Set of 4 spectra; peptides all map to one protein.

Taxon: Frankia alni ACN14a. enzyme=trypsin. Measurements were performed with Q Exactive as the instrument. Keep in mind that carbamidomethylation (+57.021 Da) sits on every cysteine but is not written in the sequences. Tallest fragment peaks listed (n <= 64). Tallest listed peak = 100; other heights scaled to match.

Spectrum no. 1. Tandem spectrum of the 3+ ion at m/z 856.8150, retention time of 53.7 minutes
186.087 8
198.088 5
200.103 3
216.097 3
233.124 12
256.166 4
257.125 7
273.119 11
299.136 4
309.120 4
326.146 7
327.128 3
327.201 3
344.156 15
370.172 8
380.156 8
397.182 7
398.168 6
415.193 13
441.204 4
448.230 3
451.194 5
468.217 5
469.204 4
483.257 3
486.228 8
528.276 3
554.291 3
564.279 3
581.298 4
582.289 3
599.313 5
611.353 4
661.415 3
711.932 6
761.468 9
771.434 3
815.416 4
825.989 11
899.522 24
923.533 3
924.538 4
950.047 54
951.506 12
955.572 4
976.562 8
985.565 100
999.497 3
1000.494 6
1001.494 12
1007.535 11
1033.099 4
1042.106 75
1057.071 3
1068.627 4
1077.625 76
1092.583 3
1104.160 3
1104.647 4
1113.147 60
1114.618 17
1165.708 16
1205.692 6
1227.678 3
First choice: ASGQAALATFEVTRPIVGAQAIGIAR
Chance of being right: 99%
Fragment ions:
955.572  y10
1165.708  y12
661.415  y13^2
711.932  y14^2
761.468  y15^2
825.989  y16^2
899.522  y17^2
950.047  y18^2
985.565  y19^2
1042.106  y20^2
1077.625  y21^2
1113.147  y22^2
1205.692  y24^2
216.097  b3
344.156  b4
415.193  b5
486.228  b6
599.313  b7
976.562  y19-18^2
1033.099  y20-18^2
1068.627  y21-18^2
198.088  b3-18
326.146  b4-18
327.128  b4-17
397.182  b5-18
398.168  b5-17
468.217  b6-18
469.204  b6-17
581.298  b7-18
582.289  b7-17
186.087  internal GQ
200.103  internal QA
256.166  internal AAL
257.125  internal GQA
273.119  internal SGQ
327.201  internal AALA

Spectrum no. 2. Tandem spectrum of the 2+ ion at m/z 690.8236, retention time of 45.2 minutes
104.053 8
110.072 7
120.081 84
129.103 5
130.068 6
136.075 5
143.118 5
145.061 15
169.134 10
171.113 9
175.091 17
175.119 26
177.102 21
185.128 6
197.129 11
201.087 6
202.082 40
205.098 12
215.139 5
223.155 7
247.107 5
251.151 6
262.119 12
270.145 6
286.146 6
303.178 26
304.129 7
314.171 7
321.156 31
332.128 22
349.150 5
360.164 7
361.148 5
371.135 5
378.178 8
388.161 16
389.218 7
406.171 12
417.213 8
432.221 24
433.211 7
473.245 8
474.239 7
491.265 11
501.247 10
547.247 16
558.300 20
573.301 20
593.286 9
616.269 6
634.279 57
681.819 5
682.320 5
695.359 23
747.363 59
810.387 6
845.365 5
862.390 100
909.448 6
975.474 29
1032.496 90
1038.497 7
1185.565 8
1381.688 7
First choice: SGGFGLDLSDEQR
Chance of being right: 99%
Fragment ions:
175.119  y1
303.178  y2
432.221  y3
547.247  y4
862.390  y7
975.474  y8
1032.496  y9
145.061  b2
202.082  b3
349.150  b4
406.171  b5
634.279  b7
747.363  b8
845.365  y7-17
388.161  b5-18
501.247  b6-18
616.269  b7-18
321.156  a4
378.178  a5
681.819  precursor-18^2
143.118  internal GL-28
171.113  internal GL
177.102  internal GF-28
205.098  internal GF
262.119  internal GGF
433.211  internal FGLD
120.081  Imm-F
682.320  precursor-18^2 M+1
Looks chimeric with: MAELAATPVFEVDHPASQR [z=3] - b3 332.128, y5 558.300, y6 695.359, y7 810.387, y8 909.448, y9 1038.497, y10 1185.565, y12 1381.688

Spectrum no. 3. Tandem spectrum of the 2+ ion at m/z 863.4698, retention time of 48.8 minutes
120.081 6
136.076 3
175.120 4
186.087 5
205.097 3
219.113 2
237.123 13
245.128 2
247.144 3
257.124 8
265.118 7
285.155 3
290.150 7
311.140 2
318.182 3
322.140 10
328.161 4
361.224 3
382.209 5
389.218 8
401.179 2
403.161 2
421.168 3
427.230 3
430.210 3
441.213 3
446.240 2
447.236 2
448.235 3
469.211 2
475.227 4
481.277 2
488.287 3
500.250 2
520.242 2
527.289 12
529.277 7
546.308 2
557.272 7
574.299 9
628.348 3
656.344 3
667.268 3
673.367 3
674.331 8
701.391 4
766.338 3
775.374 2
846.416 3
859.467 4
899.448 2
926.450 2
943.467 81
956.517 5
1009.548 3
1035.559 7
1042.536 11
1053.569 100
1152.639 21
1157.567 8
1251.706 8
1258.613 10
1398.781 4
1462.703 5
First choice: GQAAFVVPPGTPGLTASR
Chance of being right: 99%
Fragment ions:
175.120  y1
701.391  y7
859.467  y9
956.517  y10
1053.569  y11
527.289  y11^2
1152.639  y12
1251.706  y13
1398.781  y14
186.087  b2
257.124  b3
328.161  b4
475.227  b5
574.299  b6
673.367  b7
245.128  y2-17
1035.559  y11-18
557.272  b6-17
656.344  b7-17
447.236  a5
219.113  internal AF
247.144  internal FV
290.150  internal AAF
318.182  internal AFV
389.218  internal AAFV
120.081  Imm-F
Looks chimeric with: TYGFTDVPATPEAMAR [z=2] - b2 265.118, b3 322.140, y4 448.235, b4 469.211, y6 674.331, y7 775.374, y8 846.416, y9 943.467, y10 1042.536, y11 1157.567, y12 1258.613, y14 1462.703

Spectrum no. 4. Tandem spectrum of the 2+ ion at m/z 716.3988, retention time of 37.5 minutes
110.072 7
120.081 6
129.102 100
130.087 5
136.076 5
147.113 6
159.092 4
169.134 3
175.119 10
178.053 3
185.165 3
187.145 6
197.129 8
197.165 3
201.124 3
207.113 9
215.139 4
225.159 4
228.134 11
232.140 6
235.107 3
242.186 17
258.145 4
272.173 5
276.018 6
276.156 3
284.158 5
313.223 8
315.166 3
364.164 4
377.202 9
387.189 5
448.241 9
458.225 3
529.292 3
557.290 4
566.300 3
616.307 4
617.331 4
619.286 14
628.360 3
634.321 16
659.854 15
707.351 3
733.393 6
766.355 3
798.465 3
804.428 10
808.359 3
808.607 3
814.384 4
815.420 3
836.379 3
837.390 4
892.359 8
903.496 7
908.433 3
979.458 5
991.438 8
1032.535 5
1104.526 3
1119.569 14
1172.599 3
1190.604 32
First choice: LKASEVAVWATEK
Chance of being right: 99%
Fragment ions:
147.113  y1
276.156  y2
377.202  y3
448.241  y4
634.321  y5
733.393  y6
804.428  y7
903.496  y8
1032.535  y9
1119.569  y10
1190.604  y11
659.854  y12^2
242.186  b2
313.223  b3
529.292  b5
628.360  b6
798.465  b8
129.102  y1-18
130.087  y1-17
258.145  y2-18
616.307  y5-18
1172.599  y11-18
225.159  b2-17
387.189  internal ASEV
159.092  Imm-W

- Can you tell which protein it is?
  Acyl-CoA dehydrogenase (FRAAL1585, Q0RQD5).

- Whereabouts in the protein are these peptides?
  SGGFGLDLSDEQR (2-14), GQAAFVVPPGTPGLTASR (187-204), ASGQAALATFEVTRPIVGAQAIGIAR (251-276), LKASEVAVWATEK (343-355).

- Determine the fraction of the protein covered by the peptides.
  Of the 405 residues in the protein, the peptides cover 70, or 17%.